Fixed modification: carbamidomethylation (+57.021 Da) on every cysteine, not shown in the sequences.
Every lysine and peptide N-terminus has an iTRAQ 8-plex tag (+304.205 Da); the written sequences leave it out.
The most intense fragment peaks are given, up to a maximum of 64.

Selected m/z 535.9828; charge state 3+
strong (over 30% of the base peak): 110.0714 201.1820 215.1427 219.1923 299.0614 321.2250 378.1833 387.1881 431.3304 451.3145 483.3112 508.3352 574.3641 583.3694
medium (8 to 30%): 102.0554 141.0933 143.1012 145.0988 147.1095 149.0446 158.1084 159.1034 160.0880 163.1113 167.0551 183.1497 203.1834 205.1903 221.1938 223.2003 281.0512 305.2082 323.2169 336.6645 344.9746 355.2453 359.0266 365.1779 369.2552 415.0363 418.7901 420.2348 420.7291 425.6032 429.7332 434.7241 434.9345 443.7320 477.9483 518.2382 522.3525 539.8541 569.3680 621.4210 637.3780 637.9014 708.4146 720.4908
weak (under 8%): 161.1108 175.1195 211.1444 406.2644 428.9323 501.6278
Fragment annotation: 110.07: imm. H; 305.21: cleaved tag; 336.66: b3²⁺; 378.18: b4-H2O²⁺; 387.19: b4²⁺; 420.23: b1; 434.72: b5-H2O²⁺; 443.73: b5²⁺; 451.31: y1; 522.35: y2; 621.42: y3; 720.49: y4
Sequences that fit:
  DHDTIVVAK | 0.99
PTMs: only the fixed ones
Chemical formula: C57[13C]14H120N18[15N]2O21
Mass error: -5.1 ppm
Backbone bonds with an ion: 7 of 8
Order taken from the database: H2-D3

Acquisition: This one is from Penaeus vannamei. Conditions of this sample: material: hepatopancreas; treatment: white spot syndrome virus infection; time: 12 h post infection. Digestion of the proteins employed trypsin. The data come from Q Exactive HF.